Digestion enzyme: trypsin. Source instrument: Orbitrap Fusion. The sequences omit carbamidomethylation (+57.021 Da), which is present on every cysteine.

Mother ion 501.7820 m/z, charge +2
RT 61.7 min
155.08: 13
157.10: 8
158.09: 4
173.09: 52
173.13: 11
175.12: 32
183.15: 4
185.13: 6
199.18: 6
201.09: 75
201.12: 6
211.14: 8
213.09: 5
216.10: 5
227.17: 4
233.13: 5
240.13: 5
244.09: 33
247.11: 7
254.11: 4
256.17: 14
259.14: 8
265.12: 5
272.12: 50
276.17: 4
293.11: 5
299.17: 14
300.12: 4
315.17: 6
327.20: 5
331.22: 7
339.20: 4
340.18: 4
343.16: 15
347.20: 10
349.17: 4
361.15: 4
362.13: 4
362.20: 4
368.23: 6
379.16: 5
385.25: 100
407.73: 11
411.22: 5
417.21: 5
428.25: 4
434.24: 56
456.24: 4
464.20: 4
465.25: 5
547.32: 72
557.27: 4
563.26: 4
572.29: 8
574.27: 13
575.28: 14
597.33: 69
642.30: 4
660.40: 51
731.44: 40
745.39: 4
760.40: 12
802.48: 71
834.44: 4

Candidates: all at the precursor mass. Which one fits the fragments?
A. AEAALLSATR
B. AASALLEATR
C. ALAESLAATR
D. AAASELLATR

Answer: A
b and y ions matched to peaks: 12 for A, 3 for B, 5 for C and 3 for D.

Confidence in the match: firm, 99%
Peak assignments: [(158.09, "y1-NH3"), (173.09, "a2"), (175.12, "y1"), (185.13, "internal AL"), (199.18, "internal LL-CO"), (201.09, "b2"), (227.17, "internal LL"), (254.11, "b3-H2O"), (256.17, "internal AAL"), (259.14, "y2-NH3"), (272.12, "b3"), (276.17, "y2"), (315.17, "a4"), (343.16, "b4"), (347.20, "y3"), (417.21, "y4-NH3"), (428.25, "a5"), (434.24, "y4"), (456.24, "b5"), (547.32, "y5"), (660.40, "y6"), (731.44, "y7"), (802.48, "y8")]
Probably co-isolated: ADRPAMYMVDSDK (3+), giving y3 349.17, y4 464.20, y5 563.26, b6 642.30